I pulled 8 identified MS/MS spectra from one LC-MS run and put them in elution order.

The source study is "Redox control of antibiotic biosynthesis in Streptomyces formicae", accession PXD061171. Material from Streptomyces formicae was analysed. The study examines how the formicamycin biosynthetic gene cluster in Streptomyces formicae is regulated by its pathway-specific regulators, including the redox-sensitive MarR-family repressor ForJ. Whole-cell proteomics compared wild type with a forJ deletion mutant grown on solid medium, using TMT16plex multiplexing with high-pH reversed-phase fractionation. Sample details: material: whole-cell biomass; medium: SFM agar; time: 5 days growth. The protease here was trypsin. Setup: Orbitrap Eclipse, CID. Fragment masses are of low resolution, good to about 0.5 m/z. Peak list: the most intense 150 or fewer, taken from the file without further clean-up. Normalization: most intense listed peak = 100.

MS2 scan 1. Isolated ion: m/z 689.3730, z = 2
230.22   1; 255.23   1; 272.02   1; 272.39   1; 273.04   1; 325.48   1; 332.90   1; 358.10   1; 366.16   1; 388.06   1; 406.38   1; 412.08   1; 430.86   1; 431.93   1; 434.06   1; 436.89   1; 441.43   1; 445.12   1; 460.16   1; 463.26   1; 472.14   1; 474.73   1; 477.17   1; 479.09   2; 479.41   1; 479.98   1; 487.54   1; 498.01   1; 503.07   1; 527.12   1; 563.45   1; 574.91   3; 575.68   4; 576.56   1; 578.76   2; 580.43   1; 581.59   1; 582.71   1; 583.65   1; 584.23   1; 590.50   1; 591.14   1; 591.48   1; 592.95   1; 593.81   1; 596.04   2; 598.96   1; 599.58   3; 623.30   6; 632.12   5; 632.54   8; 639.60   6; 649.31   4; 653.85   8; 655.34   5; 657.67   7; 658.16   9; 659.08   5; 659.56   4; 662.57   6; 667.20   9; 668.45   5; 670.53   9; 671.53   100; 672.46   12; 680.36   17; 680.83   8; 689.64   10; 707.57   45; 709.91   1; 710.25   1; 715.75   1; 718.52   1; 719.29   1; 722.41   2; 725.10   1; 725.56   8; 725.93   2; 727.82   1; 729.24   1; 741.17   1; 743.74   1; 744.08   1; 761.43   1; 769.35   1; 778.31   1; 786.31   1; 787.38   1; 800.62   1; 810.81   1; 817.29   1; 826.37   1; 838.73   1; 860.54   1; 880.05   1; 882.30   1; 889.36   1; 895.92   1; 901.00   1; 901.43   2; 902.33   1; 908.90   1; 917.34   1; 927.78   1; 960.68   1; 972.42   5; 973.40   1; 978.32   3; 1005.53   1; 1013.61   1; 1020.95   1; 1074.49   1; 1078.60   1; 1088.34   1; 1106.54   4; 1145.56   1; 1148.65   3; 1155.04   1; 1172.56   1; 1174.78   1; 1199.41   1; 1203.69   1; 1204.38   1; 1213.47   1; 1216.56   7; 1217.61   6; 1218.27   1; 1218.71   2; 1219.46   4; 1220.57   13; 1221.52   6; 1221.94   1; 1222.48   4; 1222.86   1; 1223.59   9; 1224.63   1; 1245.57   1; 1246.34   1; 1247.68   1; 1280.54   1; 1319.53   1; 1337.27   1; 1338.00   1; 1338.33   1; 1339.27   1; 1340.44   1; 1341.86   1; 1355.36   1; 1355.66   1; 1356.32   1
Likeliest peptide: (tmtpro)-TANQSTAQPR (confidence 90%)
Calculated monoisotopic mass: 1376.7333 Da
From protein: NG,NG-dimethylarginine dimethylaminohydrolase 1 (KY5_4570, A0A291QDC9)
Order not shown by the fragments: N3-A7, P9-R10
Fragment annotation:
- y8, 901.43
- y9, 972.42
- b7, 978.32
- b8, 1106.54
- precursor-H2O²⁺, 680.36
- y8 iso1, 902.33
- y9 iso1, 973.40

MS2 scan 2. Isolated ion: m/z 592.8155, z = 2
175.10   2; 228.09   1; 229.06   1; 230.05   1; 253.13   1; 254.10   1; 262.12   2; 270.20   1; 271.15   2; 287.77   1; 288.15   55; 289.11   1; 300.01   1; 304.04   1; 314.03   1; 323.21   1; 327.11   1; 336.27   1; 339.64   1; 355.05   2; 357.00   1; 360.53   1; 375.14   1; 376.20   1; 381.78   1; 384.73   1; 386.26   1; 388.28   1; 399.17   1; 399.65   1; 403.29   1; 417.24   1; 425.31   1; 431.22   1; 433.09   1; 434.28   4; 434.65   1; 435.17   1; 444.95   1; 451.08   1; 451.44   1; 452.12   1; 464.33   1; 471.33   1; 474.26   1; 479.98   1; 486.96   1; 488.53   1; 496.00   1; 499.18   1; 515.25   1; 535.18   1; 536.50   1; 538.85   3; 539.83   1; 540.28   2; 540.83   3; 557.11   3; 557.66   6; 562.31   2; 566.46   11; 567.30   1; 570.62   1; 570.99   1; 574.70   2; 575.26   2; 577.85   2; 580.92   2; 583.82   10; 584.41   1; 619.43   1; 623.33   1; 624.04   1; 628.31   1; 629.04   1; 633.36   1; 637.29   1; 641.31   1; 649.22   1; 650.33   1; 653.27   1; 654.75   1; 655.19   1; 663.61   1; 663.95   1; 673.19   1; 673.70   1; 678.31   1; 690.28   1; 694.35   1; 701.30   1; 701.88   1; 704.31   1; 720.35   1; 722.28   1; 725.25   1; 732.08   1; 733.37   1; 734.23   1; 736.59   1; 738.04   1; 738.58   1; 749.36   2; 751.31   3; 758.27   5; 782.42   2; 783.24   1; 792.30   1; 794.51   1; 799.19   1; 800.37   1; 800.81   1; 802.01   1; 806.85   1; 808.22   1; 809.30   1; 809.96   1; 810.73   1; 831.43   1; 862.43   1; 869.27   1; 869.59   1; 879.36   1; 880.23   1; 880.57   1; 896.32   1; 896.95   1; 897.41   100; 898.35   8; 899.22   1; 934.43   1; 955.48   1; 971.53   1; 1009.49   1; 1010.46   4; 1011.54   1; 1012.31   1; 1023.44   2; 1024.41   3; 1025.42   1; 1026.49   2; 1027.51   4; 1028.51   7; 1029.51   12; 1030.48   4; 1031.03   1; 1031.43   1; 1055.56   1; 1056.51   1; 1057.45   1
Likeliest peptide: (tmtpro)-EQGYDLR (confidence 99%)
Calculated monoisotopic mass: 1183.6158 Da
From protein: Xylose isomerase (xylA, A0ABY3WHP6)
Order not shown by the fragments: none
Fragment annotation:
- y2, 288.15
- y4, 566.46
- y6, 751.31
- b1, 434.28
- b2, 562.31
- b4, 782.42
- b5, 897.41
- b6, 1010.46
- y2-NH3, 271.15
- precursor-H2O²⁺, 583.82
- y4 iso1, 567.30
- b4 iso1, 783.24
- b5 iso1, 898.35
- b6 iso1, 1011.54

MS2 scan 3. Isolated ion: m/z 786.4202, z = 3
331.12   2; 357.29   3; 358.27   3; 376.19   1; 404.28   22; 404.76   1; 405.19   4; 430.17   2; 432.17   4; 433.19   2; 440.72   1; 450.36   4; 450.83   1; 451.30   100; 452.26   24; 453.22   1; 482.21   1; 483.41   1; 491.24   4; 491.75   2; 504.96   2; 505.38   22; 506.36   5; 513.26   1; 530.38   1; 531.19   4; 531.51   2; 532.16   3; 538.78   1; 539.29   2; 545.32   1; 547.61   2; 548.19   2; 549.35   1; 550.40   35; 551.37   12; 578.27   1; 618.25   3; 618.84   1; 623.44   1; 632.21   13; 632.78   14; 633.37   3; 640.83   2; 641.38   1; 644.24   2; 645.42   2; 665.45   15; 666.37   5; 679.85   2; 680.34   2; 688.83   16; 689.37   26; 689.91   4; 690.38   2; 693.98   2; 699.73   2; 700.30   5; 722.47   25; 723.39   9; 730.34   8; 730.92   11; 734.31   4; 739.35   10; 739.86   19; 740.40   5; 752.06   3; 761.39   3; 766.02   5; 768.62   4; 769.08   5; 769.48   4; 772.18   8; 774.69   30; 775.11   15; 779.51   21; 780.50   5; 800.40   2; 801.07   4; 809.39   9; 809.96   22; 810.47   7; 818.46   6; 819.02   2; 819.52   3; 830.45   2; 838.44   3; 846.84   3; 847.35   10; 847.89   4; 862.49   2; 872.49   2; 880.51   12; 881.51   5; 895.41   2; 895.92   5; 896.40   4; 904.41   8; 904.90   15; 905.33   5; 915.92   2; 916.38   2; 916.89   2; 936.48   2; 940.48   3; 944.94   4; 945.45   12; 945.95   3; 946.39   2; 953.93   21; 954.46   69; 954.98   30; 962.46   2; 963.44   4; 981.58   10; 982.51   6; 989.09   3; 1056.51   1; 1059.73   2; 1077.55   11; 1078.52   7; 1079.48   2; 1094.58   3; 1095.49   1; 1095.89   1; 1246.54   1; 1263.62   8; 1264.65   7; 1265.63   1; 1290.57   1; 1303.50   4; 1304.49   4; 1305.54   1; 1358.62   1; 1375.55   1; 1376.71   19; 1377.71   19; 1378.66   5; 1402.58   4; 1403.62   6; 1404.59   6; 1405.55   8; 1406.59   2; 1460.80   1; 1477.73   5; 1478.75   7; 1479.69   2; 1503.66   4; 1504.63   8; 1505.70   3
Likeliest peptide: (tmtpro)-VTPSEGSDWLTTGGDVK(tmtpro) (confidence 99%)
Calculated monoisotopic mass: 2356.2408 Da
From protein: Choice-of-anchor A family protein (KY5_0764, A0A291Q2F1)
Order not shown by the fragments: P3-S7
Fragment annotation:
- y1, 451.30
- y2, 550.40
- y3, 665.45
- y4, 722.47
- y5, 779.51
- y6, 880.51
- y7, 981.58
- y8, 1094.58
- b1, 404.28
- b2, 505.38
- b7, 962.46
- b8, 1077.55
- b9, 1263.62
- b9²⁺, 632.78
- b10, 1376.71
- b10²⁺, 688.83
- b11, 1477.73
- b11²⁺, 739.86
- b15²⁺, 904.90
- b16²⁺, 954.46
- y10-H2O, 1377.71
- b11-H2O²⁺, 730.34
- b13-H2O²⁺, 809.39
- y1 iso1, 452.26
- b2 iso1, 506.36
- y2 iso1, 551.37
- y3 iso1, 666.37
- y4 iso1, 723.39
- y5 iso1, 780.50
- y6 iso1, 881.51
- y7 iso1, 982.51
- b8 iso1, 1078.52
- y8 iso1, 1095.49
- b9 iso1, 1264.65
- y10-H2O iso1, 1378.66

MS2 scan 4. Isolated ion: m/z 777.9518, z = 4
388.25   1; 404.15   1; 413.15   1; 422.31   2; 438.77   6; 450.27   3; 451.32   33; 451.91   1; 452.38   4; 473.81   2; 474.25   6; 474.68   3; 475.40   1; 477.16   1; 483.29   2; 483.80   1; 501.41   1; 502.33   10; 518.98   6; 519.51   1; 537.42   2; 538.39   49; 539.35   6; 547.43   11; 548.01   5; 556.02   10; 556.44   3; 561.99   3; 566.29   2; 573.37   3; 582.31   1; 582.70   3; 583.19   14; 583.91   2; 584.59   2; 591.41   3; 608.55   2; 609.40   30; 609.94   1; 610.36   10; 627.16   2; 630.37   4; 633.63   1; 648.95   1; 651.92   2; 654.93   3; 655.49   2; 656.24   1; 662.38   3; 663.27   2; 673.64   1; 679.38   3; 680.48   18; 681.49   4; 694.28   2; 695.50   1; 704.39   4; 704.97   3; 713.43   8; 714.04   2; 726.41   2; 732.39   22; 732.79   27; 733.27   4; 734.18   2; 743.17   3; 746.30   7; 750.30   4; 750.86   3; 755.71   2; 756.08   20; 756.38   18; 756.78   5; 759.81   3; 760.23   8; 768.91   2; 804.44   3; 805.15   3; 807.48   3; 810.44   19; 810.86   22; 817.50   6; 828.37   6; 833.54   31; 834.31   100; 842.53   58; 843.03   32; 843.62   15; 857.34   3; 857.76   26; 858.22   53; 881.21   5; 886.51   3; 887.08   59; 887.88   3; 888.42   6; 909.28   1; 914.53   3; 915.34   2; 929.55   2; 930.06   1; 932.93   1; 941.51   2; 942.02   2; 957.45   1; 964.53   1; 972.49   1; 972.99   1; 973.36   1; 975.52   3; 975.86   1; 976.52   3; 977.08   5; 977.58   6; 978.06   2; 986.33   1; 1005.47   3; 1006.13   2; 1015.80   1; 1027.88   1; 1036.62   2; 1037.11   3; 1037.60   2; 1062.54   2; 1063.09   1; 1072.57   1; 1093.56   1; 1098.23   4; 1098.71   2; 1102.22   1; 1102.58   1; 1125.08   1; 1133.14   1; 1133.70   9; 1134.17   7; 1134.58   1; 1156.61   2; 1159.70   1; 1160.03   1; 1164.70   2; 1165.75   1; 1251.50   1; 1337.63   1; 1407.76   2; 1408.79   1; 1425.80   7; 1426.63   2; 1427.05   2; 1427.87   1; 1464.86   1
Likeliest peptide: (tmtpro)-YLLISAAGASK(tmtpro)PTAGNAAYAASK(tmtpro) (confidence 99%)
Calculated monoisotopic mass: 3107.7801 Da
From protein: L-fuco-beta-pyranose dehydrogenase (KY5_0904c, A0A291Q2T6)
Order not shown by the fragments: Y1-I4, S5-A7, A9-K11, P12-A14, G15-A17
Fragment annotation:
- y1, 451.32
- y2, 538.39
- y3, 609.40
- y4, 680.48
- y6, 914.53
- y9, 1156.61
- y12, 1425.80
- y12²⁺, 713.43
- y16²⁺, 1037.11
- b4, 807.48
- b7, 1036.62
- b8²⁺, 547.43
- b11²⁺, 842.53
- b14²⁺, 977.08
- b17²⁺, 1098.23
- b18²⁺, 1133.70
- y3-H2O, 591.41
- b11-H2O²⁺, 833.54
- y2 iso1, 539.35
- y4 iso1, 681.49
- y6 iso1, 915.34
- y12 iso1, 1426.63

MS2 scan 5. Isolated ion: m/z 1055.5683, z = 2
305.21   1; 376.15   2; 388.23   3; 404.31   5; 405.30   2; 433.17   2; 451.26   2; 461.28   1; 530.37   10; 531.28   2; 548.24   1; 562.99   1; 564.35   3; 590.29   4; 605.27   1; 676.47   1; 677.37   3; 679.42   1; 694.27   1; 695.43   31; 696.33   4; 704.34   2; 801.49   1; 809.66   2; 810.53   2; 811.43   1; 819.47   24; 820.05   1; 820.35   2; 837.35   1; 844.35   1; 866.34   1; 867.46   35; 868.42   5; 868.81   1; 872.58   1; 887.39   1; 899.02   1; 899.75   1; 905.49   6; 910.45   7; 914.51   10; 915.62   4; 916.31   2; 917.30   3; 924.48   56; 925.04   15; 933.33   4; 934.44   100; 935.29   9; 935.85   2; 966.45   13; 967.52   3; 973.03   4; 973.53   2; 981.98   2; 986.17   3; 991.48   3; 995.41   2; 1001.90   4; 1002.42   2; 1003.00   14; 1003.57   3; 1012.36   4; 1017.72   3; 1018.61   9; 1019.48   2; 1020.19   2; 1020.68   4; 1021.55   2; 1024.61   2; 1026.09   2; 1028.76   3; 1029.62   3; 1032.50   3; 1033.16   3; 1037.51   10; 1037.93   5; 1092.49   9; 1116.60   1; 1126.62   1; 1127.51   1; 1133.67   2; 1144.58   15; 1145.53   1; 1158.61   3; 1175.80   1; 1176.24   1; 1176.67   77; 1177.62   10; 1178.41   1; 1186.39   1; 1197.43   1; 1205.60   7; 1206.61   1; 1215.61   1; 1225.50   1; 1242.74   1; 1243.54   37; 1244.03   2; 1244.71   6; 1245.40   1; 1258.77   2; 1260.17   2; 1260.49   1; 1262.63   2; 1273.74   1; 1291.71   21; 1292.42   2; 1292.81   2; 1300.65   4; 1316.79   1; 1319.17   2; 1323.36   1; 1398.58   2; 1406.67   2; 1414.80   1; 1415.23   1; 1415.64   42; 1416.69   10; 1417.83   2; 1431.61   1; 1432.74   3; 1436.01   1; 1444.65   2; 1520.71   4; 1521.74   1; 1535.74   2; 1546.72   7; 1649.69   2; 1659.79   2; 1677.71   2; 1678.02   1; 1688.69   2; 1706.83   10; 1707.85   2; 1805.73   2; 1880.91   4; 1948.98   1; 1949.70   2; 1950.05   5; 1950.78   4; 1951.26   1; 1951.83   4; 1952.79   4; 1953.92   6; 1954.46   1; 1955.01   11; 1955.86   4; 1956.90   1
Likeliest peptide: (tmtpro)-QAASWEDLPEDIK(tmtpro) (confidence 90%)
Calculated monoisotopic mass: 2109.1239 Da
From protein: Iron-sulfur cluster assembly protein SufB (KY5_1846c, A0A291Q605)
Order not shown by the fragments: Q1-A3, S4-D7, P9-D11, I12-K13
Fragment annotation:
- y2, 564.35
- y5, 905.49
- y6, 1018.61
- y10, 1535.74
- b7, 1092.49
- b8, 1205.60
- b11, 1546.72
- y6 iso1, 1019.48
- b8 iso1, 1206.61

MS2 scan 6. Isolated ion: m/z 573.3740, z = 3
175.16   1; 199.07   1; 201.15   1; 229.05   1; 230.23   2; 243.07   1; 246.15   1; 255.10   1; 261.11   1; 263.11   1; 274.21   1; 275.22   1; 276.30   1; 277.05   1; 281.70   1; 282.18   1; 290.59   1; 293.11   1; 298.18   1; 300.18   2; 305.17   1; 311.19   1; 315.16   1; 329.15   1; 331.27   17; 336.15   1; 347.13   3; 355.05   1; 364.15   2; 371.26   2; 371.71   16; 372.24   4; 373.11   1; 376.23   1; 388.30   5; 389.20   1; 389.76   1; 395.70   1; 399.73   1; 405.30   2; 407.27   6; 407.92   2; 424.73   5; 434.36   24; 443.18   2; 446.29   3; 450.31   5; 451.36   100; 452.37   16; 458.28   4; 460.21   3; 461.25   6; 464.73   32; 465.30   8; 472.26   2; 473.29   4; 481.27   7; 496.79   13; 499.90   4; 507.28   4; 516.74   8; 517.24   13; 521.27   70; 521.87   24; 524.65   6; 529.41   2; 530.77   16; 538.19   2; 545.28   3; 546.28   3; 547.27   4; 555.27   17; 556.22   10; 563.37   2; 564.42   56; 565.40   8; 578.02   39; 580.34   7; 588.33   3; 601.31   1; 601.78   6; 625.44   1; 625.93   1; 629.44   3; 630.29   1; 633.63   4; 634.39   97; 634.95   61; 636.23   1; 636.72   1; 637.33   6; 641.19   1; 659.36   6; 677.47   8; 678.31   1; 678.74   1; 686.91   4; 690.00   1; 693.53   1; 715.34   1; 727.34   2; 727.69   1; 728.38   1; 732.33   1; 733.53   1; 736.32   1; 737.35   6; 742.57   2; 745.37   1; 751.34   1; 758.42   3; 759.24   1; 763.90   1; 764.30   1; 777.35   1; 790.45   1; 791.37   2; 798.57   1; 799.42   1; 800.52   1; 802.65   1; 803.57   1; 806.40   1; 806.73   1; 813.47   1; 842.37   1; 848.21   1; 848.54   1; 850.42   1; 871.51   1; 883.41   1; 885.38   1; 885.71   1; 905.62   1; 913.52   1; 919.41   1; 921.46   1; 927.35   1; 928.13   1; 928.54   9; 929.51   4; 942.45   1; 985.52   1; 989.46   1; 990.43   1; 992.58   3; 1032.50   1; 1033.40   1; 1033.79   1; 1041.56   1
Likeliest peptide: (tmtpro)-NPLIADLLLK(tmtpro) (confidence 99%)
Calculated monoisotopic mass: 1717.0999 Da
From protein: Lipid II isoglutaminyl synthase (glutamine-hydrolyzing) subunit GatD (gatD, A0A291Q1I9)
Order not shown by the fragments: N1-L3
Fragment annotation:
- y1, 451.36
- y2, 564.42
- y3, 677.47
- y7²⁺, 545.28
- b3, 629.44
- b4, 742.57
- b4²⁺, 371.71
- b5²⁺, 407.27
- b6, 928.54
- b6²⁺, 464.73
- b7²⁺, 521.27
- b8²⁺, 578.02
- b9²⁺, 634.39
- y1-NH3, 434.36
- y1 iso1, 452.37
- y2 iso1, 565.40
- b3 iso1, 630.29
- y3 iso1, 678.31
- b6 iso1, 929.51

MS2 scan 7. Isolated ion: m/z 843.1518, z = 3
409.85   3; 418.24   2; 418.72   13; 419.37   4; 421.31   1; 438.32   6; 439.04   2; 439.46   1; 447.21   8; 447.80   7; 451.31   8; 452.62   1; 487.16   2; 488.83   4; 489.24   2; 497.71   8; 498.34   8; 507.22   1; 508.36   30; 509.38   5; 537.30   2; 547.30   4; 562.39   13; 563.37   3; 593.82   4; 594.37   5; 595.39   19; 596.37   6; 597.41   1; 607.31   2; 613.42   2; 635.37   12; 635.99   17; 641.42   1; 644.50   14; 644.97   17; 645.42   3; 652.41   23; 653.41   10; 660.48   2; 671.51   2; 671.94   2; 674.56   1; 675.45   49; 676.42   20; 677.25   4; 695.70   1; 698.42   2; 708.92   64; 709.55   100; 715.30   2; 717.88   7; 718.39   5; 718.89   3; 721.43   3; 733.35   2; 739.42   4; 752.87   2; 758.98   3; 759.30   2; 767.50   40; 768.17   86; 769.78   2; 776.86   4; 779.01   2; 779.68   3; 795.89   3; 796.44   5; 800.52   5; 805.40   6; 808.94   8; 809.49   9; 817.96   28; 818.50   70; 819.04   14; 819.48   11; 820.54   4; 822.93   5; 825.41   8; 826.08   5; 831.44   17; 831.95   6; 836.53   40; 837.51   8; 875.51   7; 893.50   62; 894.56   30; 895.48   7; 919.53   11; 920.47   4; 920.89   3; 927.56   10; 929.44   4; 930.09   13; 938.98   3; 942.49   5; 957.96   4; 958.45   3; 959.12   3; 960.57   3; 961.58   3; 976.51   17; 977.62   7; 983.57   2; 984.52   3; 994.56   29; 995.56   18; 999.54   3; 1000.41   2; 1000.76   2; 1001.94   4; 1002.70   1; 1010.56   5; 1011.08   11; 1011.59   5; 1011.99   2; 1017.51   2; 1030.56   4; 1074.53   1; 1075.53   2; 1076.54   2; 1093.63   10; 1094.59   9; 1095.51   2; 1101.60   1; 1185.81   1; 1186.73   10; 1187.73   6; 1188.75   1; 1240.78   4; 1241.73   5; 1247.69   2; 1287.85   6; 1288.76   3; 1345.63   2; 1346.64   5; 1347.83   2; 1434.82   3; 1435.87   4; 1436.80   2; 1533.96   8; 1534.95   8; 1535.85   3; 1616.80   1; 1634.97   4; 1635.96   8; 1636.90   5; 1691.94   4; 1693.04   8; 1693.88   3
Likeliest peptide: (tmtpro)-SAVLPFGPLTFVTGPSGSGK(tmtpro) (confidence 99%)
Calculated monoisotopic mass: 2526.4343 Da
From protein: BldA-regulated nucleotide binding protein (KY5_6094, A0A291QHN2)
Order not shown by the fragments: S1-V3, P5-F6, G7-L9
Fragment annotation:
- y1, 451.31
- y2, 508.36
- y3, 595.39
- y4, 652.41
- y5, 739.42
- y6, 836.53
- y6²⁺, 418.72
- y7, 893.50
- y7²⁺, 447.21
- y8, 994.56
- y8²⁺, 497.71
- y9, 1093.63
- y10, 1240.78
- y11²⁺, 671.51
- y17²⁺, 983.57
- b3, 562.39
- b4, 675.45
- b6, 919.53
- b9, 1186.73
- b10, 1287.85
- b10²⁺, 644.50
- b11, 1434.82
- b12, 1533.96
- b12²⁺, 767.50
- b13, 1634.97
- b13²⁺, 817.96
- b14, 1691.94
- b18²⁺, 1010.56
- y5-H2O, 721.43
- y7-H2O, 875.51
- b11-H2O²⁺, 708.92
- b13-H2O²⁺, 808.94
- y4-NH3 or b10-H2O²⁺, 635.37
- b7 or y8-H2O, 976.51
- y2 iso1, 509.38
- b3 iso1, 563.37
- y3 iso1, 596.37
- y4 iso1, 653.41
- b4 iso1, 676.42
- y6 iso1, 837.51
- y7 iso1, 894.56
- b6 iso1, 920.47
- y8 iso1, 995.56
- b9 iso1, 1187.73
- b10 iso1, 1288.76
- b12 iso1, 1534.95

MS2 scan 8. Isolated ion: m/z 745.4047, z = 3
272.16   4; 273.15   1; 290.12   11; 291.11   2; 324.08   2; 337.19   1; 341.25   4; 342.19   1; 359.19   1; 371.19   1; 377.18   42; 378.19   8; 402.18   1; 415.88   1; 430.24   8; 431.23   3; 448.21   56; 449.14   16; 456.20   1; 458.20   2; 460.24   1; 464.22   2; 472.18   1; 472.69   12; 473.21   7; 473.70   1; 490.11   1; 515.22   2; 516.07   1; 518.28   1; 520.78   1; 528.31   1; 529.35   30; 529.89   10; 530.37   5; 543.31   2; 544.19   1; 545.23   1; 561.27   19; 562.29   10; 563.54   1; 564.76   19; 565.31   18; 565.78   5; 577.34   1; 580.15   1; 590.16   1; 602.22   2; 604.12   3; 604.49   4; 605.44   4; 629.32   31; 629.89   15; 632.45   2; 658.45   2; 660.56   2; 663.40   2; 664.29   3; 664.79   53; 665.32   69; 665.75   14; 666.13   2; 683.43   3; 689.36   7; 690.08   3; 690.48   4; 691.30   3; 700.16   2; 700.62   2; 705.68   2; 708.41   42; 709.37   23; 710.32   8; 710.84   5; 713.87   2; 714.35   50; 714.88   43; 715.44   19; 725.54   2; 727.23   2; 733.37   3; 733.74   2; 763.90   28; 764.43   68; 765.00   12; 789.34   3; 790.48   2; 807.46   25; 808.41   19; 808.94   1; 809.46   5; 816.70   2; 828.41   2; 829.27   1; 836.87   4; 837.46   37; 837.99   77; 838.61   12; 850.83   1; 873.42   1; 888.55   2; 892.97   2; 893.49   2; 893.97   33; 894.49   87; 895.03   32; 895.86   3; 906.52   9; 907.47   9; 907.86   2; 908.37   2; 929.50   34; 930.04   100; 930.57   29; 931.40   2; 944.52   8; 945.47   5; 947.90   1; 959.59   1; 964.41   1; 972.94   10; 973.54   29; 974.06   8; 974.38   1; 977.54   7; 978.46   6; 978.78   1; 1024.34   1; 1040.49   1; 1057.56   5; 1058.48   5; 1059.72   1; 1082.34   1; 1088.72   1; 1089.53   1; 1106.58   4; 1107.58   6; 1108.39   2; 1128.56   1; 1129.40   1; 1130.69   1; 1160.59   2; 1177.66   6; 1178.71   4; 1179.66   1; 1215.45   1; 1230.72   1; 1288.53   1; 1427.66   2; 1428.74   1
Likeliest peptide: (tmtpro)-IADPQDIAEAVVFLASDR (confidence 90%)
Calculated monoisotopic mass: 2233.1915 Da
From protein: 2,3-dihydro-2,3-dihydroxybenzoate dehydrogenase (KY5_3428, A0A291QA94)
Order not shown by the fragments: I1-D3, P4-D6, D17-R18
Fragment annotation:
- y2, 290.12
- y3, 377.18
- y4, 448.21
- y5, 561.27
- y6, 708.41
- y7, 807.46
- y8, 906.52
- y9, 977.54
- y10, 1106.58
- y11, 1177.66
- b3, 604.49
- b6, 944.52
- b7, 1057.56
- b7²⁺, 529.35
- b9²⁺, 629.32
- b10²⁺, 665.32
- b11, 1427.66
- b11²⁺, 714.35
- b12²⁺, 763.90
- b13²⁺, 837.46
- b14²⁺, 894.49
- b15²⁺, 929.50
- b16²⁺, 972.94
- y2-H2O, 272.16
- y4-H2O, 430.24
- y7-H2O, 789.34
- y8-H2O, 888.55
- y11-NH3, 1160.59
- b4-H2O, 683.43
- y3 iso1, 378.19
- y4 iso1, 449.14
- y6 iso1, 709.37
- b6 iso1, 945.47
- y9 iso1, 978.46
- b7 iso1, 1058.48
- y11 iso1, 1178.71
- b11 iso1, 1428.74